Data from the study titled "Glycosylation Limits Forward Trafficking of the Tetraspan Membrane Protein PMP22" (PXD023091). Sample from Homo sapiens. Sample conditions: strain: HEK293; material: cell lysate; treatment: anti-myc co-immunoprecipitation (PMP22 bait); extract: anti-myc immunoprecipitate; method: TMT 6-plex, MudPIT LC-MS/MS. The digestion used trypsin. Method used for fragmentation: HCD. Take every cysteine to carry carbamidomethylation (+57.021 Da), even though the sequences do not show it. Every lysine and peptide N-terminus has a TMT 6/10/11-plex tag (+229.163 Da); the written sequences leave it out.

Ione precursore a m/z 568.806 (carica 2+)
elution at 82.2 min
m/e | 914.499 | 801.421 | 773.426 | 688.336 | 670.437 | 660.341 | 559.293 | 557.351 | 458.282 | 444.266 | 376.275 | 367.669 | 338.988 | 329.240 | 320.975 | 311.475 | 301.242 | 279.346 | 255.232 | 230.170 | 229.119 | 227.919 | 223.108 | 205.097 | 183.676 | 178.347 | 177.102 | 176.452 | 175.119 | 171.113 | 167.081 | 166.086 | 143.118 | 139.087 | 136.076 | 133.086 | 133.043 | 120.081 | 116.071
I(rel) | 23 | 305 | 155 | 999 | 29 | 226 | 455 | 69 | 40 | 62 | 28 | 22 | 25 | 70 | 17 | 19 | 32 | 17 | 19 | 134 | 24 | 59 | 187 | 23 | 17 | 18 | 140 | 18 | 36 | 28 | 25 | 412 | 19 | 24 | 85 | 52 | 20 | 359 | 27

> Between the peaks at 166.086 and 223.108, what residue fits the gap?
Peak-to-peak difference 57.022; matches glycine (G), residue mass 57.021.

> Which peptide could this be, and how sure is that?
VDDEILGF - 99%

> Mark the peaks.
120.081 -> imm. F | 143.118 -> internal LG-CO | 166.086 -> y1 | 171.113 -> internal LG | 205.097 -> y2-H2O | 223.108 -> y2 | 230.170 -> cleaved tag | 301.242 -> a1 | 329.240 -> b1 | 444.266 -> b2 | 559.293 -> b3 | 660.341 -> a4 | 688.336 -> b4 | 773.426 -> a5 | 801.421 -> b5 | 914.499 -> b6

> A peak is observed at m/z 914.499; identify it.
That peak, m/z 914.499, is b6: the first 6 residues (VDDEIL), charge 1+.